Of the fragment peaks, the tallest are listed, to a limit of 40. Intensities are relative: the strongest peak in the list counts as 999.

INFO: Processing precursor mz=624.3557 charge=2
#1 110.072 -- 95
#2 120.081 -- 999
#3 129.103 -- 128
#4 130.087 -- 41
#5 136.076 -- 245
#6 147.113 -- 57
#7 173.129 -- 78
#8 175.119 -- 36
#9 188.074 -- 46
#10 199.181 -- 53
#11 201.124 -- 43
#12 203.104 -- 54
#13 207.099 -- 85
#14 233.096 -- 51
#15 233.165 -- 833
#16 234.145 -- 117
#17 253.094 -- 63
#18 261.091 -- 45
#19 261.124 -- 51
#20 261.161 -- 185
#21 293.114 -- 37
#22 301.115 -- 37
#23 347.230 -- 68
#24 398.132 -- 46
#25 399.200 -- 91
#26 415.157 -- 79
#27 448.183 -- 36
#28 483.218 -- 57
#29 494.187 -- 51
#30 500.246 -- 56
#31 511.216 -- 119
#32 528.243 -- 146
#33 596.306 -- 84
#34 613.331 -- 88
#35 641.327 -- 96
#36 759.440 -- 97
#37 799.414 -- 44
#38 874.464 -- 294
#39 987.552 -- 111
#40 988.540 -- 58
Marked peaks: [(147.113, "y1"), (261.161, "b2"), (874.464, "b7"), (987.552, "b8"), (129.103, "y1-H2O"), (130.087, "y1-NH3"), (233.165, "a2"), (120.081, "imm F")]
Peptide: FIQDEKILNK
Probability: 0.90
Modifications: none
Monoisotopic mass: 1246.6921 Da
Precursor error: +3.8 ppm
Explained intensity: 53%
Backbone bonds with an ion: 4 of 9
Measured neutral mass: 1246.697 Da
Order taken from the database: F1-I2, Q3-I7

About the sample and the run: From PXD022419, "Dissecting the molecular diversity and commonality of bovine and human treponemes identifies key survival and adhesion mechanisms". The sample: material: cell pellet. The digesting enzyme was trypsin. Mass spectrometer used: Q Exactive.